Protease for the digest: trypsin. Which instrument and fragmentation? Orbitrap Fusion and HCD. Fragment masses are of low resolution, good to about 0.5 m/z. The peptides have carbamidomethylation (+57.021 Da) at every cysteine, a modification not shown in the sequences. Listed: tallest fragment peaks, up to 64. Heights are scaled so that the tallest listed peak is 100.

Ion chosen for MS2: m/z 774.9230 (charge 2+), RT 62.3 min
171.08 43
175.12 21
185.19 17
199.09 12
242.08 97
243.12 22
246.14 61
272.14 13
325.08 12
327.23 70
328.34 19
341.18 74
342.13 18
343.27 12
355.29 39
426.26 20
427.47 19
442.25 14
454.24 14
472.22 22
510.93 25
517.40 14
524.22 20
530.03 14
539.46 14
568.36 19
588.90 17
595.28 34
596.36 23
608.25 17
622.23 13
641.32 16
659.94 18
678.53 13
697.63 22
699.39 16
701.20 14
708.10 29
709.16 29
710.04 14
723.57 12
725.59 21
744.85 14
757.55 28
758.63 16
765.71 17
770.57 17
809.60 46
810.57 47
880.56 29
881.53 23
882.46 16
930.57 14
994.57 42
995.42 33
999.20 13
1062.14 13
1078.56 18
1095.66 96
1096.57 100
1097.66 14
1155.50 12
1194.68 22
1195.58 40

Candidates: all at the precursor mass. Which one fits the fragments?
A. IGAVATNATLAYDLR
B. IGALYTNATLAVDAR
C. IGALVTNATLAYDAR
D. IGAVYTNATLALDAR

C fits best. In terms of matched b and y ions, the counts are 5 for A, 7 for B, 14 for C and 5 for D.

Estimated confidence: 99%
Ions assigned: 175.12 y1 +R | 246.14 y2 +A | 524.22 y4 +YD | 595.28 y5 +A | 809.60 y7 +TL | 880.56 y8 +A | 994.57 y9 +N | 1095.66 y10 +T | 1194.68 y11 +V | 171.08 b2 +IG | 242.08 b3 +A | 355.29 b4 +L | 454.24 b5 +V | 1078.56 y10-NH3 | 327.23 a4 | 426.26 a5 | 995.42 y9 13C